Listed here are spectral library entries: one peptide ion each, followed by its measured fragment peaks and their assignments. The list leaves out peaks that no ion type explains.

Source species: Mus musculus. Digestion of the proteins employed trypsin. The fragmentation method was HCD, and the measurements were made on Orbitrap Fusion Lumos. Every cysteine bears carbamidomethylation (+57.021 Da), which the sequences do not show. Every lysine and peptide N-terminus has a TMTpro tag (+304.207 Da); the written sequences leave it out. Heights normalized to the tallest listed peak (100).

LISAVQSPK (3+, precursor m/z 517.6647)
101.0711 13 Imm-Q
157.0974 6 internal-SP-CO
185.0923 3 internal-SP
188.1032 4 internal-QS-CO
198.0875 7 internal-QS-H2O
216.0983 10 internal-QS
228.1348 6 internal-VQ
274.6906 55 y2²⁺
305.2151 17 tag ion
318.2063 4 y3²⁺
373.2302 4 y4-H2O²⁺
390.3040 10 a1
418.2993 43 b1
451.3208 64 y1
531.3837 24 b2
548.3741 99 y2
600.4054 39 b3-H2O
617.3942 4 y3-H2O
618.4160 45 b3
635.4060 30 y3
661.4586 13 a4
671.4429 23 b4-H2O
689.4532 100 b4
745.4513 4 y4-H2O
746.4377 9 y4-NH3
760.5267 4 a5
763.4651 5 y4
788.5222 28 b5
916.5795 4 b6
Est. probability: 0.99

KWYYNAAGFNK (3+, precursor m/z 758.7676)
120.0810 15 Imm-F
136.0759 17 Imm-Y
305.2150 58 tag ion
369.2627 30 b1²⁺
451.3206 54 y1
462.3030 37 b2²⁺
543.8344 54 b3²⁺
565.3640 60 y2
625.3661 38 b4²⁺
682.3881 100 b5²⁺
712.4328 26 y3
717.9067 53 b6²⁺
737.5204 27 b1
753.4254 27 b7²⁺
769.4543 85 y4
781.9363 28 b8²⁺
840.4921 55 y5
911.5284 24 y6
923.5952 11 b2
1025.5719 27 y7
1086.6621 15 b3
1188.6354 20 y8
1351.7057 16 y9
1363.7699 12 b5
1434.8082 9 b6
1537.7804 12 y10
Est. probability: 0.99